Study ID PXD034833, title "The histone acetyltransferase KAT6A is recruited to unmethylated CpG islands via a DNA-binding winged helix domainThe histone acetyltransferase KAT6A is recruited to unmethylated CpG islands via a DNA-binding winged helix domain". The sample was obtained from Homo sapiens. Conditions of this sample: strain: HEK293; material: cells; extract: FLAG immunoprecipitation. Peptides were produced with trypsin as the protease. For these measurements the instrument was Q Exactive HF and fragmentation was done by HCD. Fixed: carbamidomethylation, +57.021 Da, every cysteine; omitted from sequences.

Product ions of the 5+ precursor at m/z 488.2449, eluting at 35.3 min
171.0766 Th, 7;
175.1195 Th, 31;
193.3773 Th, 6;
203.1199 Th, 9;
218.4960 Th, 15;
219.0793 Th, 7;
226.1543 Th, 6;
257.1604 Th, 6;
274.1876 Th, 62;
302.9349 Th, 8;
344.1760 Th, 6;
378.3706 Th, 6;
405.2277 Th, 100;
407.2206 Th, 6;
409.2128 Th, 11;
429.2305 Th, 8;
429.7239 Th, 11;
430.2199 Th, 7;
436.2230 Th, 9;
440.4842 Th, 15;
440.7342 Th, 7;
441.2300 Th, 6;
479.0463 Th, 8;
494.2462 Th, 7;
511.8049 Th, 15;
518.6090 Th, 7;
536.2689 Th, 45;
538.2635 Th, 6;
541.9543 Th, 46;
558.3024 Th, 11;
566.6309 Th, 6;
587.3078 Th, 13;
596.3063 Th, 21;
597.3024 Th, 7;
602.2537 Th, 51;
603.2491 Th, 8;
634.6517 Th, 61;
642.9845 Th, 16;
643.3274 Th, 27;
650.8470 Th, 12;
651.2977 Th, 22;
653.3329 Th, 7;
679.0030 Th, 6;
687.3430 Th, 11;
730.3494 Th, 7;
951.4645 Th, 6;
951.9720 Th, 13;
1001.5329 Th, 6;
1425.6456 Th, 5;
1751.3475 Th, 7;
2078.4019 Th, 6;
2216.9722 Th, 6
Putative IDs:
#1 SENRDKKEKPKPDAYDMMVR [99%]
Modified residues: none | Explained intensity: 61% | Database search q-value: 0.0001 | Protein match: Nucleolar protein 14 (NOP14, P78316) | Organism: Homo sapiens | Neutral mass: 2436.188 Da
Interpreted peaks: 175.12 [y1]; 274.19 [y2]; 405.23 [y3]; 203.12 [y3²⁺]; 536.27 [y4]; 651.30 [y5]; 602.25 [b5]; 730.35 [b6]; 429.72 [b7²⁺]; 494.25 [b8²⁺]; 541.95 [b14³⁺]; 596.31 [b15³⁺]; 951.46 [b16²⁺]; 634.65 [b16³⁺]; 257.16 [y2-NH3]; 226.15 [int(KP)]; 951.97 [b16²⁺ isotope]